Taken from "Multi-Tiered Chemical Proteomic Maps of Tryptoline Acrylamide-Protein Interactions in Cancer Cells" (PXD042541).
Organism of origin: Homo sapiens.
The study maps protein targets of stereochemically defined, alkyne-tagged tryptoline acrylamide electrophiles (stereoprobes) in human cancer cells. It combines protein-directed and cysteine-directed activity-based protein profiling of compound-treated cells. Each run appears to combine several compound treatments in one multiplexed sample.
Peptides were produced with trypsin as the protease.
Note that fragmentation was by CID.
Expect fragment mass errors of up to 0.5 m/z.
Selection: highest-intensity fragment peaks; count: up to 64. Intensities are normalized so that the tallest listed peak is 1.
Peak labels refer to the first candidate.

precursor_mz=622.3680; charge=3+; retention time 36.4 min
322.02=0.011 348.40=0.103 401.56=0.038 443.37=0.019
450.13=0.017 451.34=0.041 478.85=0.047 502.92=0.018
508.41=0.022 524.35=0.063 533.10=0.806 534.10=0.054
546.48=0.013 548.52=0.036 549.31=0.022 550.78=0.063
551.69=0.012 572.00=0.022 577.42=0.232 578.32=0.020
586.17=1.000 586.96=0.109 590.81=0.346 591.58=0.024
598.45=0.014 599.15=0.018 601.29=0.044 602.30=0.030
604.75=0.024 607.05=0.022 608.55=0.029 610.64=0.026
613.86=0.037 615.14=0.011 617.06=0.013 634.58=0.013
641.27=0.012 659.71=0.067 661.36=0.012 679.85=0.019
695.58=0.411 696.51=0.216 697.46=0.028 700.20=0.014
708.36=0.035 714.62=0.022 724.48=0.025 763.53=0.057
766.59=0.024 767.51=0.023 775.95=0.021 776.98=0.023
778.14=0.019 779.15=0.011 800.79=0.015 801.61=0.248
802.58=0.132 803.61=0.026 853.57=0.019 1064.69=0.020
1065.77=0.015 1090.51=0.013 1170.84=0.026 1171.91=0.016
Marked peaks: y1 +K(+304.21) 451.34; y3 +PF 695.58; y3^2+ 348.40; y4 +A 766.59; y7^2+ +PNS 533.10; y10^2+ +PGV 659.71; b2 +K(+304.21)D 548.52; b5 +PGV 801.61; b5^2+ 401.56; b9 1170.84; b9^2+ 586.17; y3 13C 696.51; b5 13C 802.58; b9 13C 1171.91
Proposed sequence: K(+304.21)DPGVPNSAPFK(+304.21) (95%)
Molecular formula: C73[13C]14H139N17[15N]4O23
Theoretical neutral mass: 1864.0704 Da
Precursor error: +6.3 ppm
Species: Homo sapiens
Neutral mass: 1864.082 Da
Order not shown by the fragments: K1-D2, P3-V5, P6-S8, P10-F11